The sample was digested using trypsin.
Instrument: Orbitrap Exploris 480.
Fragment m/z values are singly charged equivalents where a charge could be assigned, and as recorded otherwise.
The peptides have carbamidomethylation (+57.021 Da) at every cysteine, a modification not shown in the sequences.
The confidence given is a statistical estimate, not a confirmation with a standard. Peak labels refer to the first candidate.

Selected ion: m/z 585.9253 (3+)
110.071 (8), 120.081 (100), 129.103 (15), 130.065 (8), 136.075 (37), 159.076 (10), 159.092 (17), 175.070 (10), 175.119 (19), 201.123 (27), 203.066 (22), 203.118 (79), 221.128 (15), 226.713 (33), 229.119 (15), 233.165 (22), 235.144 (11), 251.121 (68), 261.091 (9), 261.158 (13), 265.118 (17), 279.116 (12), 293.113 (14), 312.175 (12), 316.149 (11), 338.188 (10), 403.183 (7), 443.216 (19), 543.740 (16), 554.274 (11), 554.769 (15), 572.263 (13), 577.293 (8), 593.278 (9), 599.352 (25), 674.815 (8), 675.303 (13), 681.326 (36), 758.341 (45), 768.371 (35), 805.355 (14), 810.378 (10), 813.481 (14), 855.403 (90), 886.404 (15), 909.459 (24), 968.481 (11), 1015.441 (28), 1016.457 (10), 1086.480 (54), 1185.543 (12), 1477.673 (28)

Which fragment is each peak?
y1 (175.119), y2 (312.175), y3 (443.216), y4 (572.263), y5 (758.341), y6 (886.404), y7 (1015.441), y8 (1086.480), y8^2 (543.740), y9 (1185.543), y9^2 (593.278), y10^2 (674.815), y11 (1477.673), b2 (279.116), a2 (251.121), int(ME) (261.091), int(EY-CO) (265.118), int(EY) (293.113), H immonium (110.071), F immonium (120.081), Y immonium (136.075), W immonium (159.092)

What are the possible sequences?
  FMEYVAEQWEMHR (very high)